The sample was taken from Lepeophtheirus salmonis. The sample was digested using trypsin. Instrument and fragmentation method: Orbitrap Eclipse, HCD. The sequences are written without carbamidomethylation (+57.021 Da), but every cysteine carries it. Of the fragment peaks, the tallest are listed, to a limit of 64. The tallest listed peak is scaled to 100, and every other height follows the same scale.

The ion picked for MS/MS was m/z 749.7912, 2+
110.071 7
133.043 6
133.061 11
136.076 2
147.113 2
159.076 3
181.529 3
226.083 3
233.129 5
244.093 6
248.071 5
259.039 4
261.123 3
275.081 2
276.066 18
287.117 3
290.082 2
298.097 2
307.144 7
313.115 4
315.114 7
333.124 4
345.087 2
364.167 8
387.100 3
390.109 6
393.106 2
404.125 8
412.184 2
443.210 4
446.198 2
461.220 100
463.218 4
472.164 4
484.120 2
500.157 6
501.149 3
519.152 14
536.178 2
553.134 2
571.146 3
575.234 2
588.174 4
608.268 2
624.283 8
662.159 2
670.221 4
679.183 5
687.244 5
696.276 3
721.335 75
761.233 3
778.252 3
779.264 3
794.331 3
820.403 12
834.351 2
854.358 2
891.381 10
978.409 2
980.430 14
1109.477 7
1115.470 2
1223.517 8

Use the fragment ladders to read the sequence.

The 2+ precursor ion, m/z 749.7912, has neutral mass 1497.568 Da.

Take water plus a proton (19.018) as the start and read the y series from the C-terminus:
y1 147.113: +128.095 = K
y2 307.144: +160.031 = C(+57.02)
y3 364.167: +57.023 = G
y4 461.220: +97.053 = P
y5 624.283: +163.063 = Y
y6 721.335: +97.052 = P
y7 820.403: +99.068 = V
y8 980.430: +160.027 = C(+57.02)
y9 1109.477: +129.047 = E
y10 1223.517: +114.040 = N
Gap from the last y ion to MH+: 275.06 = a mass that would fit C(+57.02) + D

Reading from the N-terminal end, the b series starts at a proton (1.007):
b2 276.066: +275.059 = a mass that would fit C(+57.02) + D
b3 390.109: +114.043 = N
b4 519.152: +129.043 = E
b5 679.183: +160.031 = C(+57.02)
b6 778.252: +99.069 = V

These singly charged ions give only part of the sequence: [gap 275.059]NECVPYPGCK.

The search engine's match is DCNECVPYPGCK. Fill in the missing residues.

275.059 Da is DC(cam), whose residues add up to 275.058.
The whole peptide comes to 1497.569 Da, against 1497.568 measured.

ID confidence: very high
Ion assignments: 133.04: Imm-C(cam); 136.08: Imm-Y; 147.11: y1; 226.08: int(NE-H2O); 233.13: int(PY-CO); 244.09: int(NE); 248.07: a2; 261.12: int(PY); 275.08: int(CN); 276.07: b2; 290.08: int(EC); 307.14: y2; 315.11: int(PGC); 364.17: y3; 390.11: b3; 404.13: int(CNE); 443.21: y4-H2O; 461.22: y4; 519.15: b4; 575.23: int(PYPGC); 624.28: y5; 662.16: b5-NH3; 679.18: b5; 721.34: y6; 761.23: b6-NH3; 778.25: b6; 820.40: y7; 980.43: y8; 1109.48: y9; 1223.52: y10